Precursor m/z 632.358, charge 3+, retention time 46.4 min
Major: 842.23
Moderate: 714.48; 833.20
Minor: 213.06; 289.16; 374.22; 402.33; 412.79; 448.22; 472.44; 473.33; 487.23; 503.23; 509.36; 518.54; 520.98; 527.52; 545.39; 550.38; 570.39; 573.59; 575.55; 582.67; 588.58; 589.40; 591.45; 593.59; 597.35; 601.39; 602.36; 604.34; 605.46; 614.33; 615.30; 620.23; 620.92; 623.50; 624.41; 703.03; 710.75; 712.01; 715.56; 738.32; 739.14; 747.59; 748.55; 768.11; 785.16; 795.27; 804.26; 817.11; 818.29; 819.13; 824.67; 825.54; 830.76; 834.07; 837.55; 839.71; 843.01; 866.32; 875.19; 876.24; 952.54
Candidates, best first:
1) LVNGKPEVDTQLQALAAK: secure
Molecular formula: C83H143N23O27
Calculated mass: 1894.0524 Da
Backbone bonds with an ion: 9 of 17
Protein match: Raffinose/stachyose/melibiose transport system substrate-binding protein (SAMN02745229_01877, A0A1M5Z072)
Position in protein: 51-68
Neutral mass: 1894.052 Da
Order not fixed by the main ion series: L1-V2, G4-V8, T10-Q11, A16-K18
Fragment assignments:
289.16  y3
402.33  y4
472.44  y9++
473.33  y5
591.45  b11++ or b6-H2O
601.39  y6
602.36  y6 iso1
714.48  y7
715.56  y7 iso1
785.16  y15++
804.26  b15++
833.20  y16-H2O++
837.55  b8
842.23  y16++
952.54  b9

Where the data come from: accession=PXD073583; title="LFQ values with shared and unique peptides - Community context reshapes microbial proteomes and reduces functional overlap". The sample: medium: YCFA medium. The protein sample was treated with trypsin for digestion. Fragmentation technique: CID. MS2 resolution: low (0.5 m/z tolerance).